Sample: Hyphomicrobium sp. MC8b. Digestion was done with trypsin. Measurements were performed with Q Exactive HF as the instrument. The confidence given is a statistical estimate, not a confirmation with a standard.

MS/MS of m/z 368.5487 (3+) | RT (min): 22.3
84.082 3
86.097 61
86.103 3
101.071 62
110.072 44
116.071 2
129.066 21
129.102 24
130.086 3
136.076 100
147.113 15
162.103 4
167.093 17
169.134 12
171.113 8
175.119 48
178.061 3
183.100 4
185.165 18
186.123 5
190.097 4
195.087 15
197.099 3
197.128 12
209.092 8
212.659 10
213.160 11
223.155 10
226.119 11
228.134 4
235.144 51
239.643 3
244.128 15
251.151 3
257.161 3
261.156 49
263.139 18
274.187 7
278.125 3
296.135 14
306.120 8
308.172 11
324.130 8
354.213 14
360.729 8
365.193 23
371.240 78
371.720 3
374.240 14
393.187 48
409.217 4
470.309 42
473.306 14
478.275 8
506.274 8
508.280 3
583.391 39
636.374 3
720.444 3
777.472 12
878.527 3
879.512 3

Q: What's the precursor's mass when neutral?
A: First m/z − 1.00728, then × 3: 1102.624 Da.

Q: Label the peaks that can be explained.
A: 175.12 is y1; 583.39 is y5; 360.73 is y6^2; 777.47 is y7; 878.53 is y8; 129.07 is b2; 226.12 is b3; 101.07 is a2; 278.13 is int TGH-H2O; 296.14 is int TGH; 393.19 is int PTGH; 86.10 is Imm-L/I; 110.07 is Imm-H

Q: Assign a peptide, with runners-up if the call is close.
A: GAPTGHVVPIR (99%)

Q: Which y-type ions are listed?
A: y1, y5, y6, y7 and y8.